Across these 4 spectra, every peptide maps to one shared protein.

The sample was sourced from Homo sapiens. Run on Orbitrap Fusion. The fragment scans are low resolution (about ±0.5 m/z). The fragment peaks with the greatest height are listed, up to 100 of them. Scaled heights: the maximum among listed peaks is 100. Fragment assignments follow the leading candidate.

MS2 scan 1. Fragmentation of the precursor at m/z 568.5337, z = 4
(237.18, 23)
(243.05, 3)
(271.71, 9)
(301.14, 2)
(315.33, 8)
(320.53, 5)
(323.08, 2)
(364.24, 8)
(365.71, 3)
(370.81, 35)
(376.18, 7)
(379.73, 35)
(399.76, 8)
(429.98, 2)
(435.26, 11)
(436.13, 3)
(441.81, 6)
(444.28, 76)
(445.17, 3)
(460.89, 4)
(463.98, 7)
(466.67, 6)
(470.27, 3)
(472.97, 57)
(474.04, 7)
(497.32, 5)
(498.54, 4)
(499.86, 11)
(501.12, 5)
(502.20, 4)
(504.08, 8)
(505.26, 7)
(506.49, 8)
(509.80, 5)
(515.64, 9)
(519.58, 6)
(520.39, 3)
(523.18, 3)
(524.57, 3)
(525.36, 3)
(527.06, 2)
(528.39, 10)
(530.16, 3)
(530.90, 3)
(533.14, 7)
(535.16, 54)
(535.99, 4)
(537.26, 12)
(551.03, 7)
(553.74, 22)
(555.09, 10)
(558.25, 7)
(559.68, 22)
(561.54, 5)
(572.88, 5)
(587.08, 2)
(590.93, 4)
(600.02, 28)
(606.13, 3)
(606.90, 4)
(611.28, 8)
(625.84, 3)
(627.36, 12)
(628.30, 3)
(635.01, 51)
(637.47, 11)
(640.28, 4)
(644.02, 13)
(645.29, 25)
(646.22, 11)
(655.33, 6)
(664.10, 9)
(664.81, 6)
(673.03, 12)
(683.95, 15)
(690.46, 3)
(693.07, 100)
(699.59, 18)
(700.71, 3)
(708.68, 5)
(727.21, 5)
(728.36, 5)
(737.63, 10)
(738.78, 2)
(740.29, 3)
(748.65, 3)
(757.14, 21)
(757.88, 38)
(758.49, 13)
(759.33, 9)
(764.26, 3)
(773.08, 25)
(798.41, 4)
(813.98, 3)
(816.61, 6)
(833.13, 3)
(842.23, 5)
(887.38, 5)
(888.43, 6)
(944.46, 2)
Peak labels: 376.18 -> y_1 +K(tmt); 237.18 -> y_2²⁺ +P; 640.28 -> y_3 +S(ph); 727.21 -> y_4 +S; 364.24 -> y_4²⁺; 798.41 -> y_5 +A; 499.86 -> y_7²⁺ +AE; 600.02 -> y_9²⁺ +AE; 693.07 -> y_11²⁺ +GE; 757.14 -> y_12²⁺ +E; 301.14 -> b_1 +(tmt)-A; 558.25 -> b_4 +SLG; 645.29 -> b_5 +S; 758.49 -> b_6 +L; 379.73 -> b_6²⁺; 887.38 -> b_7 +E; 444.28 -> b_7²⁺; 944.46 -> b_8 +G; 537.26 -> b_9²⁺ +E; 637.47 -> b_11²⁺ +AE; 673.03 -> b_12²⁺ +A; 737.63 -> b_13²⁺ +E; 773.08 -> b_14²⁺ +A; 271.71 -> y_3-H3PO4²⁺; 315.33 -> y_4-H3PO4²⁺; 644.02 -> y_11-H3PO4²⁺; 627.36 -> b_5-H2O; 528.39 -> b_9-H2O²⁺; 664.10 -> y_10²⁺ or b_12-H2O²⁺; 628.30 -> b_5-H2O iso1; 646.22 -> b_5 iso1
Possible sequences:
1. (tmt)-ASLGSLEGEAEAEASS(ph)PK(tmt), probability 0.98

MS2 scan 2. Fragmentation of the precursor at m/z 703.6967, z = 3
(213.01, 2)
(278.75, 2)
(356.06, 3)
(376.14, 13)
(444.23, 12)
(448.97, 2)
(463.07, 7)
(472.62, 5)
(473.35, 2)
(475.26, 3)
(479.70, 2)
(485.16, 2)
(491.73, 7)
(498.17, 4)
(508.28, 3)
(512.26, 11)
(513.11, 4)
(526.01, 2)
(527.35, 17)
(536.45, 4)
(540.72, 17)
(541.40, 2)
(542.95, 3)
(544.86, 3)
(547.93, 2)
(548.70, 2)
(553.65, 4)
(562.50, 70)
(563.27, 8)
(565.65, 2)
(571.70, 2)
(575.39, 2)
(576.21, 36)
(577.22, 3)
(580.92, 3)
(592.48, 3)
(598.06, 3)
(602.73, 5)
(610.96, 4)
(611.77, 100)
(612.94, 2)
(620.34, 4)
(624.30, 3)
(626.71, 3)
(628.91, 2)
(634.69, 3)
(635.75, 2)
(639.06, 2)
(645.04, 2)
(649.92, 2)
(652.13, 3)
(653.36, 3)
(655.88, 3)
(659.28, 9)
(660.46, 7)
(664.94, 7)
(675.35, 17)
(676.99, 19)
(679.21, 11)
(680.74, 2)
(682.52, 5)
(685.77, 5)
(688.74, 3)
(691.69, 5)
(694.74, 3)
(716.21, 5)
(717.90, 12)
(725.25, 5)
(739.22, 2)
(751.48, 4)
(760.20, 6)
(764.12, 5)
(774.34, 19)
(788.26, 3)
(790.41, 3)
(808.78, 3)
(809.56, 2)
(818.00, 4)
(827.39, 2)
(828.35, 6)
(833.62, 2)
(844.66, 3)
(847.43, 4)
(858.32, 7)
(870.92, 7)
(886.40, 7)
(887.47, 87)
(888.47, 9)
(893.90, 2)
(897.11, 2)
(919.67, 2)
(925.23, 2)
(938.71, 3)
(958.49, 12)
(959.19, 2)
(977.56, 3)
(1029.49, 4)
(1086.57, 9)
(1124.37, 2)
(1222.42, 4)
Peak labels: 376.14 -> y_1 +K(tmt); 475.26 -> y_2 +V; 675.35 -> y_4 +IS; 790.41 -> y_5 +D; 887.47 -> y_6 +P; 444.23 -> y_6²⁺; 958.49 -> y_7 +A; 1029.49 -> y_8 +A; 1086.57 -> y_9 +G; 685.77 -> y_11²⁺ +FH; 828.35 -> y_14²⁺ +EVG; 739.22 -> b_5; 886.40 -> b_6 +F; 512.26 -> b_7²⁺ +H; 540.72 -> b_8²⁺ +G; 576.21 -> b_9²⁺ +A; 1222.42 -> b_10 +A; 611.77 -> b_10²⁺; 717.90 -> b_12²⁺ +PD; 774.34 -> b_13²⁺ +I; 676.99 -> y_11-H2O²⁺; 356.06 -> b_2-H3PO4; 485.16 -> b_3-H3PO4; 788.26 -> b_6-H3PO4; 491.73 -> b_8-H3PO4²⁺; 527.35 -> b_9-H3PO4²⁺; 725.25 -> b_13-H3PO4²⁺; 562.50 -> y_3 or b_10-H3PO4²⁺; 888.47 -> y_6 iso1
Possible sequences:
1. (tmt)-GS(ph)EVGFHGAAPDISVK(tmt), probability 0.99

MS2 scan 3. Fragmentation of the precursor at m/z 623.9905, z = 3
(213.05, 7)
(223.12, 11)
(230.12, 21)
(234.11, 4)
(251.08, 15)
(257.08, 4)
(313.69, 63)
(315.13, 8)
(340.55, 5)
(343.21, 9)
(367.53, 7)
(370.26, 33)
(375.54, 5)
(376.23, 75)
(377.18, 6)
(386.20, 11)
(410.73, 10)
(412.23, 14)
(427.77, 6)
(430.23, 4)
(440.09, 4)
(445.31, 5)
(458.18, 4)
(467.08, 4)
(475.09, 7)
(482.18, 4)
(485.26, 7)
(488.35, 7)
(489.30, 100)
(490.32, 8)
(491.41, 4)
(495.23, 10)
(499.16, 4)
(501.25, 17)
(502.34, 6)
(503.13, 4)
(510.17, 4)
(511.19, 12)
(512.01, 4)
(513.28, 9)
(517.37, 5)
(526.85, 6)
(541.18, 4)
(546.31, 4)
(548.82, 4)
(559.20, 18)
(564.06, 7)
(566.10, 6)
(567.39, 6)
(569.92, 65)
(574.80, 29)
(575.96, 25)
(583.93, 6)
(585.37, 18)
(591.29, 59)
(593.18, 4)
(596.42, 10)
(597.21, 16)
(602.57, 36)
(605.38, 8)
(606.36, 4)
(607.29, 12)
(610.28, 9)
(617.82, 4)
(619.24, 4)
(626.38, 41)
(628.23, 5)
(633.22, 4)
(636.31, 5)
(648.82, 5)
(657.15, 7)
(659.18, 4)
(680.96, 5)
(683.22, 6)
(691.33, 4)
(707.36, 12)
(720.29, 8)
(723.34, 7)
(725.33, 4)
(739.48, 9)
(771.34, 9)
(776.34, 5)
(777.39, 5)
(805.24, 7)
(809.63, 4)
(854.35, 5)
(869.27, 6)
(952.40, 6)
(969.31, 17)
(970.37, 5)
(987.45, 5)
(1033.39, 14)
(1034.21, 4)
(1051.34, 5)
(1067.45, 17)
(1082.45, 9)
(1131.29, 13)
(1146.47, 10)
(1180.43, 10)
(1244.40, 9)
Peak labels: 376.23 -> y_1 +K(tmt); 489.30 -> y_2 +L; 626.38 -> y_3 +H; 313.69 -> y_3²⁺; 739.48 -> y_4 +L; 370.26 -> y_4²⁺; 854.35 -> y_5 +D; 427.77 -> y_5²⁺; 501.25 -> y_6²⁺ +F; 607.29 -> y_8²⁺ +PD; 680.96 -> y_9²⁺ +M(ox); 343.21 -> b_1 +(tmt)-I; 510.17 -> b_2 +S(ph); 657.15 -> b_3 +M(ox); 869.27 -> b_5 +PD; 1131.29 -> b_7 +FD; 1244.40 -> b_8 +L; 691.33 -> b_9²⁺ +H; 412.23 -> b_2-H3PO4; 771.34 -> b_5-H3PO4; 386.20 -> b_5-H3PO4²⁺; 1033.39 -> b_7-H3PO4; 517.37 -> b_7-H3PO4²⁺; 1146.47 -> b_8-H3PO4; 315.13 -> a_1; 482.18 -> a_2; 559.20 -> b_3-H3PO4 or y_7²⁺; 591.29 -> precursor-H3PO4³⁺; 377.18 -> y_1 iso1; 490.32 -> y_2 iso1; 1034.21 -> b_7-H3PO4 iso1
Possible sequences:
1. (tmt)-IS(ph)M(ox)PDFDLHLK(tmt), probability 0.99

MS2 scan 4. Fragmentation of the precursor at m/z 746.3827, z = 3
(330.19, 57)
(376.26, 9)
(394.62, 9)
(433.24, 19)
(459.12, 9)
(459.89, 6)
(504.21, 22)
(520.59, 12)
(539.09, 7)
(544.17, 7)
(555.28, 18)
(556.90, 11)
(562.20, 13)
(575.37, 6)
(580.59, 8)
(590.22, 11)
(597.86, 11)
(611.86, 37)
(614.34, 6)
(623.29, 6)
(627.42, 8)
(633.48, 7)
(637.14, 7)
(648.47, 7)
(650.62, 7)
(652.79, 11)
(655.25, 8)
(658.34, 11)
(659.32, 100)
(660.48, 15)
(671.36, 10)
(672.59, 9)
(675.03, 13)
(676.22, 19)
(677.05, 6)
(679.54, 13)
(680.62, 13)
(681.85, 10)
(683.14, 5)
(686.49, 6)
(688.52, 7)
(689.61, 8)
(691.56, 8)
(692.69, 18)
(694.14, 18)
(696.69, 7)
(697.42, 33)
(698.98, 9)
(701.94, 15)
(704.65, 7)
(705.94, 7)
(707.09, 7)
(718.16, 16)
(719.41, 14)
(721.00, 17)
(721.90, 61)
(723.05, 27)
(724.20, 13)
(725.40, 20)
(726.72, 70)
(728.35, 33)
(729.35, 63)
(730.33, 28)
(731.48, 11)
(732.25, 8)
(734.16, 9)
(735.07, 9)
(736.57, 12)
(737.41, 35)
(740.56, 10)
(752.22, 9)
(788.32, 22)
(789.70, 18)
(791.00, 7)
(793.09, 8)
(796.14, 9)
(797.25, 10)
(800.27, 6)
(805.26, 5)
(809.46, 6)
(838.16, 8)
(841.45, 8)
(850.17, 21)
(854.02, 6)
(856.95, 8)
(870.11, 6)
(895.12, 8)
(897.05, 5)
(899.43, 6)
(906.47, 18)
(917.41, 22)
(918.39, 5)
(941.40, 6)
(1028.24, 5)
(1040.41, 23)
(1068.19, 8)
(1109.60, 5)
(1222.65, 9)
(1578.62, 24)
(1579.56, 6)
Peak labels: 376.26 -> y_1 +K(tmt); 433.24 -> y_2 +G; 562.20 -> y_3 +E; 659.32 -> y_4 +P; 330.19 -> y_4²⁺; 788.32 -> y_5 +E; 394.62 -> y_5²⁺; 917.41 -> y_6 +E; 459.12 -> y_6²⁺; 658.34 -> b_4; 729.35 -> b_5 +A; 941.40 -> b_7 +PD; 1040.41 -> b_8 +V; 520.59 -> b_8²⁺; 725.40 -> b_11²⁺ +S(ph)IE; 1578.62 -> b_12 +E; 544.17 -> y_3-H2O; 590.22 -> y_8-H2O²⁺; 697.42 -> y_10-H2O²⁺; 705.94 -> y_11-H3PO4²⁺; 1109.60 -> b_9-H3PO4; 555.28 -> b_9-H3PO4²⁺; 1222.65 -> b_10-H3PO4; 611.86 -> b_10-H3PO4²⁺; 676.22 -> b_11-H3PO4²⁺; 854.02 -> b_14-H3PO4²⁺; 660.48 -> y_4 iso1; 730.33 -> b_5 iso1; 918.39 -> y_6 iso1
Possible sequences:
1. (tmt)-IDVTAPDVS(ph)IEEPEGK(tmt), probability 0.99

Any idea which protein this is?
Neuroblast differentiation-associated protein AHNAK (AHNAK, Q09666).